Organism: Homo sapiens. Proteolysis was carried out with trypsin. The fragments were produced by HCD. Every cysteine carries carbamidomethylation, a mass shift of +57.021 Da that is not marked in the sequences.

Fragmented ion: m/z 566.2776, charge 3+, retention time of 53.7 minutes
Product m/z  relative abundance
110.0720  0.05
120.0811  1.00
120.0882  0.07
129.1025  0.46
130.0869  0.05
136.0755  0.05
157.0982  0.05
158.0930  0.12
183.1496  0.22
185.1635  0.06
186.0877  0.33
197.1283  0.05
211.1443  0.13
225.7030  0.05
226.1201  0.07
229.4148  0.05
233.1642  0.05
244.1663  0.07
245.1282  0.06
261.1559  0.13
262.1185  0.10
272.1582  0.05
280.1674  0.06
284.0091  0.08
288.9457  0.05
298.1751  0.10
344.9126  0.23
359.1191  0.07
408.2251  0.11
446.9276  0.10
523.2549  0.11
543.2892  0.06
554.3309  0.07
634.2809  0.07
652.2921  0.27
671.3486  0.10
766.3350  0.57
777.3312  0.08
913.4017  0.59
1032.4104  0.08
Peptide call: NASPISTLFNEDFNK - 0.99
Modified residues: none
Molecular formula: C75H113N19O26
Precursor mass error: +0.3 ppm
Matched intensity: 77%
Backbone bonds with an ion: 8 of 14
Neutral mass: 1695.811 Da
Stretches of unproven order: N1-A2, S3-T7, N14-K15
Labelled peaks: immonium F (120.08) | y1-H2O (129.10) | y1-NH3 (130.09) | a2 (158.09) | int. PI-CO (183.15) | b2 (186.09) | int. PI (211.14) | a3 (245.13) | y2 (261.16) | int. FN (262.12) | int. SPI-H2O (280.17) | int. SPI (298.18) | int. NED (359.12) | y3 (408.23) | y4 (523.25) | y5-H2O (634.28) | y5 (652.29) | b7 (671.35) | y6 (766.34) | y7 (913.40)